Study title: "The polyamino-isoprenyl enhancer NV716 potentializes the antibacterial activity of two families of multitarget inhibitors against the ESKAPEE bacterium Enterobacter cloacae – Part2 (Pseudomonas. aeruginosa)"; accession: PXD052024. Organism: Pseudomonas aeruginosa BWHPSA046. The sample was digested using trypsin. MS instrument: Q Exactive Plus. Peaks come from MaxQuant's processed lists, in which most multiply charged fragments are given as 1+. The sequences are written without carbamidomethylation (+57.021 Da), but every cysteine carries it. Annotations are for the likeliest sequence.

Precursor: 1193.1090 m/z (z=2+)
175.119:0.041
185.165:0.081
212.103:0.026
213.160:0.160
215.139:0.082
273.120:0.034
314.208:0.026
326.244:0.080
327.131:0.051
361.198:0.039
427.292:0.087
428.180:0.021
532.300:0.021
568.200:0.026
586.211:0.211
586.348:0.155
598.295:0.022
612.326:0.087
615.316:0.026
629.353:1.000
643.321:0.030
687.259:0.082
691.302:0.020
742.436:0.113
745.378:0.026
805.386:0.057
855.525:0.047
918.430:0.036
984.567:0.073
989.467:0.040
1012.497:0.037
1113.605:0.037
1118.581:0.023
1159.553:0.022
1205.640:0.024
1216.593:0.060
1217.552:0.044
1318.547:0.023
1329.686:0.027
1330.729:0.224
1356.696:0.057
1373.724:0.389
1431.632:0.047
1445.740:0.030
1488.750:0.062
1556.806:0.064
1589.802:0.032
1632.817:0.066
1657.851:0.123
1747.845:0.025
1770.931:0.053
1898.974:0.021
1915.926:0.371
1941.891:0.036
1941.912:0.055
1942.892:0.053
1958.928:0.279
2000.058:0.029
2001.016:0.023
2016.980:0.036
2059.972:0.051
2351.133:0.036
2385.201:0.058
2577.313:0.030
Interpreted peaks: 175.119 (y1), 361.198 (y2), 532.300 (y3), 629.353 (y4), 742.436 (y5), 855.525 (y6), 984.567 (y7), 1113.605 (y8), 1373.724 (y10), 1488.750 (y11), 1632.817 (y13), 1747.845 (y14), 1958.928 (y16), 2059.972 (y17), 213.160 (b2), 326.244 (b3), 427.292 (b4), 1012.497 (b10), 612.326 (y4-NH3), 1356.696 (y10-NH3), 1941.891 (y16-NH3), 185.165 (a2), 2385.201 (parent), 212.103 (internal-PN), 215.139 (internal-IT), 314.208 (internal-VIT), 327.131 (internal-PND), 428.180 (internal-TPND), 586.211 (internal-PNDGSD), 745.378 (internal-PYEELI), 1942.892 (y16-NH3 13C)
Top hit: LVITPNDGSDPYEELIPK(carb)WR
Estimated confidence: 90%
Also possible: none
Modifications: carbamylation on K18; Calculated mass: 2384.2012 Da; Explained intensity: 64%; Cleavages seen: 15 of 19; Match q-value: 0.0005; Protein: DNA-directed RNA polymerase subunit beta' (rpoC, Q9HWC9); Residues: 1175-1194; Species: Pseudomonas aeruginosa